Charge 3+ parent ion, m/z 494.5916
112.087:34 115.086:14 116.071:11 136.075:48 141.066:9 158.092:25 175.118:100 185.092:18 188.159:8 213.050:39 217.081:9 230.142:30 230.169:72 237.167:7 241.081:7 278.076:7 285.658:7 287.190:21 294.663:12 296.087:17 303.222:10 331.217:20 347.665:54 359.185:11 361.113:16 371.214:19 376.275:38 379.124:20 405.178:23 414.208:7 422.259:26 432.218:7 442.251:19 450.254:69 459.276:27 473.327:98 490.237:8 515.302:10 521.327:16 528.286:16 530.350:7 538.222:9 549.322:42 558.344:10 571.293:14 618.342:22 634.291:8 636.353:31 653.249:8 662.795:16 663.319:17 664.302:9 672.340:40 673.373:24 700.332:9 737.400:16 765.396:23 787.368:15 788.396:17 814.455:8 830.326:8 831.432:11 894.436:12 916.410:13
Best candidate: [TMT6plex]-GYVSEEEAGRR
Confidence in the match: 99%
Alternative assignments: none
Modified residues: a TMT 6/10/11-plex tag on the N-terminus
Formula: C59[13C]4H101N18[15N]O22
Theoretical neutral mass: 1480.7473 Da
Intensity explained: 54%
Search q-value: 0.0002
Order not shown by the fragments: A8-G9
Peak labels:
112.087 34 imm. R-17
115.086 14 unassigned
116.071 11 unassigned
136.075 48 imm. Y
141.066 9 unassigned
158.092 25 y1-17
175.118 100 y1
185.092 18 unassigned
188.159 8 unassigned
213.050 39 unassigned
217.081 9 int. SE
230.142 30 y4(2+)
230.169 72 whole tag
237.167 7 unassigned
241.081 7 unassigned
278.076 7 unassigned
285.658 7 y5-18(2+)
287.190 21 b1
294.663 12 y5(2+)
296.087 17 unassigned
303.222 10 unassigned
331.217 20 y2
347.665 54 unassigned
359.185 11 y6(2+)
361.113 16 unassigned
371.214 19 y3-17
376.275 38 unassigned
379.124 20 unassigned
405.178 23 unassigned
414.208 7 int. EAGR
422.259 26 a2
432.218 7 unassigned
442.251 19 y4-17
450.254 69 b2
459.276 27 y4
473.327 98 unassigned
490.237 8 unassigned
515.302 10 unassigned
521.327 16 a3
528.286 16 unassigned
530.350 7 unassigned
538.222 9 unassigned
549.322 42 b3
558.344 10 unassigned
571.293 14 y5-17
618.342 22 b4-18
634.291 8 unassigned
636.353 31 b4
653.249 8 unassigned
662.795 16 unassigned
663.319 17 unassigned
664.302 9 unassigned
672.340 40 unassigned
673.373 24 unassigned
700.332 9 y6-17
737.400 16 a5
765.396 23 b5
787.368 15 unassigned
788.396 17 unassigned
814.455 8 unassigned
830.326 8 unassigned
831.432 11 unassigned
894.436 12 b6
916.410 13 y8-17

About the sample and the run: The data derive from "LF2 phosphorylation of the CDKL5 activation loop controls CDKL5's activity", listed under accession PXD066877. The sample was taken from Chlamydomonas reinhardtii. Recorded for this sample: method: TMT 6-plex, Q Exactive Plus. Peptides were generated by digestion with trypsin. Note that fragmentation was by HCD.